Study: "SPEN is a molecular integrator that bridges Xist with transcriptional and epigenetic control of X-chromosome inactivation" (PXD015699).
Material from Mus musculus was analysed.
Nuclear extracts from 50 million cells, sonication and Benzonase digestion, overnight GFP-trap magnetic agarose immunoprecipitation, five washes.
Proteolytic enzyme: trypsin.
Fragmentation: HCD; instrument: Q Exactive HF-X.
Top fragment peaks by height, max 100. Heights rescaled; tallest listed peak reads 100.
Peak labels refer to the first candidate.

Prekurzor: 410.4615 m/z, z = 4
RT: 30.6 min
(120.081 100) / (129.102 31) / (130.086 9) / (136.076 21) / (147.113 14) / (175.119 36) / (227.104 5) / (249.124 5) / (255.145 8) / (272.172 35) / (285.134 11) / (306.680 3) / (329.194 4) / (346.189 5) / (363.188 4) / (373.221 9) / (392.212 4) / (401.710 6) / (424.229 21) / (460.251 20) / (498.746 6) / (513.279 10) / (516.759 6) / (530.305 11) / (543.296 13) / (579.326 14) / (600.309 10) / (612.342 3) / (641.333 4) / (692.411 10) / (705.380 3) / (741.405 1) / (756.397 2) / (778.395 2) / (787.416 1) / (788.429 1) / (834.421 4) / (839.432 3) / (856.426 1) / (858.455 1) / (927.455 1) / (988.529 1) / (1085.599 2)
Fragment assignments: 175.119 [y1 +R] | 272.172 [y2 +P] | 373.221 [y3 +T] | 460.251 [y4 +S] | 787.416 [b6] | 858.455 [b7 +A] | 516.759 [b9++ +SS] | 255.145 [y2-NH3] | 249.124 [a2] | 227.104 [int PE] | 120.081 [imm(F)]
Top candidate: EFRKPEASSFSTPR (0.99)
Molecular formula: C72H111N21O23
Calculated monoisotopic mass: 1637.8162 Da
Bond coverage: 7 of 13
Source protein: Ribosomal L1 domain-containing protein 1 (Rsl1d1, Q8BVY0)
Stretches of unproven order: E1-E6